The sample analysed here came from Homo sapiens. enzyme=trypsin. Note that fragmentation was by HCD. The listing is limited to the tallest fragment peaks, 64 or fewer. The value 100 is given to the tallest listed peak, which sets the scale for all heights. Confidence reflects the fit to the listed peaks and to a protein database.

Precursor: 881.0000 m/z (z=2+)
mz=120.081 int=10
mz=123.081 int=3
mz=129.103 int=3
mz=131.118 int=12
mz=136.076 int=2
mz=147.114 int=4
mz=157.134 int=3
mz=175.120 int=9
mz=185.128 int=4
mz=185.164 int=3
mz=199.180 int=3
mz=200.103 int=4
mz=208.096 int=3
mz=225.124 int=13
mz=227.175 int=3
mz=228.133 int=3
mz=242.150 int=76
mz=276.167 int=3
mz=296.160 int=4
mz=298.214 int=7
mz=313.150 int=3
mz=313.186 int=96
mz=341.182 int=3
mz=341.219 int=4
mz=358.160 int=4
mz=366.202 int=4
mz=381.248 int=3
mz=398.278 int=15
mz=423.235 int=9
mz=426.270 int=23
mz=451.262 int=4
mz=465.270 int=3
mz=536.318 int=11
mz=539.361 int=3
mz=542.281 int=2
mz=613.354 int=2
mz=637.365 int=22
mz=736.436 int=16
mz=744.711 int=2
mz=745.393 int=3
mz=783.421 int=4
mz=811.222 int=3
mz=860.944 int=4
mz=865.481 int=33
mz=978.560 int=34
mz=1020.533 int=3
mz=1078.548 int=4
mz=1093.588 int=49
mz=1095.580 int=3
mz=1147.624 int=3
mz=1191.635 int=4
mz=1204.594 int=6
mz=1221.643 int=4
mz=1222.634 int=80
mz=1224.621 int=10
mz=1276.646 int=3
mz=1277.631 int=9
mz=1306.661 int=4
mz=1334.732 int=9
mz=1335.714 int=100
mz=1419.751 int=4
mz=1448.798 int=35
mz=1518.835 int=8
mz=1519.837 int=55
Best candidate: LQAILEDIQ[Deamidated]VTLFTR, 90%
Formula: C80H133N19O25
Monoisotopic mass: 1759.9720 Da
Intensity explained: 83%
Cleavages seen: 13 of 14
Source protein: Bifunctional glutamate/proline--tRNA ligase (EPRS1, P07814)
Residues: 1401-1415
Organism: Homo sapiens
Observed mass: 1759.985 Da
Residues whose order the peaks leave open: L1-Q2
Ions assigned: 120.081 immonium F; 157.134 int. AI-CO; 175.120 y(1); 185.128 int. AI; 199.180 int. IL-CO; 200.103 int. QA; 225.124 b(2)-NH3; 227.175 int. IL; 242.150 b(2); 276.167 y(2); 296.160 b(3)-NH3; 298.214 int. AIL; 313.186 b(3); 358.160 int. LED; 398.278 a(4); 423.235 y(3); 426.270 b(4); 536.318 y(4); 637.365 y(5); 736.436 y(6); 783.421 b(7); 865.481 y(7); 978.560 y(8); 1093.588 y(9); 1222.634 y(10); 1335.714 y(11); 1448.798 y(12); 1519.837 y(13)